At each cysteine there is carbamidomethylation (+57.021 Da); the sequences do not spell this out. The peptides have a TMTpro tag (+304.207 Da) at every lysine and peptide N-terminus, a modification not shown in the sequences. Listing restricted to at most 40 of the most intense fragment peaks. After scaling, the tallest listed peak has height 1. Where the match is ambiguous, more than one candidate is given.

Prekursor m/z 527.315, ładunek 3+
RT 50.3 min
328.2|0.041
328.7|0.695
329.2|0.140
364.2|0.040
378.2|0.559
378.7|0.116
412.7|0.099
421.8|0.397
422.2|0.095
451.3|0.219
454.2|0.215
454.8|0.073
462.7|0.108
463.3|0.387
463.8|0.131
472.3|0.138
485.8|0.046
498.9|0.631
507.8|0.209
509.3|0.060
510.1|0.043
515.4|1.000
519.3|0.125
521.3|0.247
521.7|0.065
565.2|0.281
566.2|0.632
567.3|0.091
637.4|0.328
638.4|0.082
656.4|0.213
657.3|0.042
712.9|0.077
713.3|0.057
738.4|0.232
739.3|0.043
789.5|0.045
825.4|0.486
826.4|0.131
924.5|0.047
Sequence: TLHVSTADK (secure)
Mods: only the fixed ones | Elemental formula: C57[13C]14H120N14[15N]4O21 | Calculated mass: 1578.9227 Da | Backbone bonds with an ion: 7 of 8 | Taxon: Streptomyces formicae | Observed mass: 1578.923 Da
Ion assignments:
ion	m/z
y1	451.3
y2	566.2
y3	637.4
y4	738.4
y5	825.4
y6	924.5
y6(2+)	462.7
b2	519.3
b3	656.4
b3(2+)	328.7
b4(2+)	378.7
b5(2+)	421.8
b6(2+)	472.3
b7(2+)	507.8
b8(2+)	565.2
b5-H2O(2+)	412.7
b7-H2O(2+)	498.9
y6-NH3(2+) or y6-H2O(2+)	454.2
precursor-H2O(3+)	521.3
y2 M+1	567.3
b3 M+1	657.3
y4 M+1	739.3
y5 M+1	826.4

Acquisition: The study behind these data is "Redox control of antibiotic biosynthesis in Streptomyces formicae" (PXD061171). Sample from Streptomyces formicae. For digestion, trypsin was used. Acquisition: CID on Orbitrap Eclipse. Fragment tolerance: 0.5 m/z.